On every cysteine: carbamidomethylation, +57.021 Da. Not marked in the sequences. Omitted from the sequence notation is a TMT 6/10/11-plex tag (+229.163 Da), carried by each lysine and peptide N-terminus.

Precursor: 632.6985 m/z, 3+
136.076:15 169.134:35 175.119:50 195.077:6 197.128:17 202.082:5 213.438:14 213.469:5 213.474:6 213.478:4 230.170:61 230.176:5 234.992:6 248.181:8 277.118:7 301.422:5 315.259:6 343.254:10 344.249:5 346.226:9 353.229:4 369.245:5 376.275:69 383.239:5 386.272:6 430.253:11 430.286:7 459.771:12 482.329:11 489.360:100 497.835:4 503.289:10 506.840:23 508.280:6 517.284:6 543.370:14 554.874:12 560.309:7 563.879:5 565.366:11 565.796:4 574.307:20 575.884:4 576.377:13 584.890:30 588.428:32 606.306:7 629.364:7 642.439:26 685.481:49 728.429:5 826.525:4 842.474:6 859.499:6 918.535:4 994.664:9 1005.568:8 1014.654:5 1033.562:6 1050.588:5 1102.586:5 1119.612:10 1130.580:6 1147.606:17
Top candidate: RLM[Oxidation]YNSSNPVLK, 0.90
Elemental formula: C78[13C]8H144N20[15N]2O23S
Mass error: +1.7 ppm
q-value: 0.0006
Protein match: Unconventional myosin-Id (Myo1d, Q5SYD0)
Protein's organism: Mus musculus
Precursor neutral mass: 1895.074 Da
Order taken from the database: L2-N8
Peak identities: y1 (376.275), y2 (489.360), y3 (588.428), y4 (685.481), b1 (386.272), b8++ (606.306), b2-NH3 (482.329), b3-NH3 (629.364), b5-CH4SO (859.499), b7-CH4SO (1033.562), b8-CH4SO (1147.606), immonium Y (136.076), tag ion (230.170)

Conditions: Biological source: Mus musculus. Sample details: run type: fraction series; material: hippocampus; time: 12 months of age; extract: RIPA-insoluble fraction (8 M urea, 2% SDS); tmt mix: wild type and N40K transgenic; fraction: 28. The digestion used trypsin. Instrument used: Q Exactive HF. Fragmentation used: HCD.